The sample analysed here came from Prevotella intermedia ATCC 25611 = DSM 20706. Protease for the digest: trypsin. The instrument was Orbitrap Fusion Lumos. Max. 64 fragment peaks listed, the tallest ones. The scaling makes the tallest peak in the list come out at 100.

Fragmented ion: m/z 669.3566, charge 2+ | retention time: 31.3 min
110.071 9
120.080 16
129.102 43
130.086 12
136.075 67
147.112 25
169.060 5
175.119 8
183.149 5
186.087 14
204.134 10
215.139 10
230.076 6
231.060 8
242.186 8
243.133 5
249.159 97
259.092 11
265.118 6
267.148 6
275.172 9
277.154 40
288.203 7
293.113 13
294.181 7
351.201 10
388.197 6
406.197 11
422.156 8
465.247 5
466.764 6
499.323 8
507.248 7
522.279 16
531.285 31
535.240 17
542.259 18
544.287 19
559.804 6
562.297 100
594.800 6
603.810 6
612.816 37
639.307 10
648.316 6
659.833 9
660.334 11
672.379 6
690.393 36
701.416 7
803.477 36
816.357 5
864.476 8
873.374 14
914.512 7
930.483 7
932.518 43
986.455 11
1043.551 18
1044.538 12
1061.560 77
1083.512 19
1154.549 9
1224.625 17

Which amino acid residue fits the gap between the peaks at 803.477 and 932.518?
Spacing 129.041 -> glutamate (E), residue mass 129.043.

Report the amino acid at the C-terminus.
Residue: lysine (K).

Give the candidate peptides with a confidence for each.
LYEELKPNGFK (prob. 0.99)

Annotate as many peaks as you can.
147.112 y1, 294.181 y2, 351.201 y3, 465.247 y4, 562.297 y5, 690.393 y6, 803.477 y7, 932.518 y8, 466.764 y8^2, 1061.560 y9, 531.285 y9^2, 1224.625 y10, 612.816 y10^2, 277.154 b2, 406.197 b3, 535.240 b4, 1044.538 b9, 129.102 y1-18, 130.086 y1-17, 914.512 y8-18, 1043.551 y9-18, 522.279 y9-18^2, 603.810 y10-18^2, 249.159 a2, 507.248 a4, 215.139 int. EL-28, 242.186 int. LK, 243.133 int. EL, 259.092 int. EE, 265.118 int. YE-28, 293.113 int. YE, 422.156 int. YEE, 120.080 imm. F, 136.075 imm. Y

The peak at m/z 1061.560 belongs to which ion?
The peak at m/z 1061.560 belongs to y9, i.e. the last 9 residues (EELKPNGFK), charge 1+.

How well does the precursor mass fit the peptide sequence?
The calculated value is m/z 669.3586, and the resulting error is -3.0 ppm.

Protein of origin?
CRISPR-associated endonuclease Cas9 (cas9, A0A2G8IAT9), residues 734 to 744.

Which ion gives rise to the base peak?
At m/z 562.297 the ion is y5, which denotes the last 5 residues (PNGFK), charge 1+.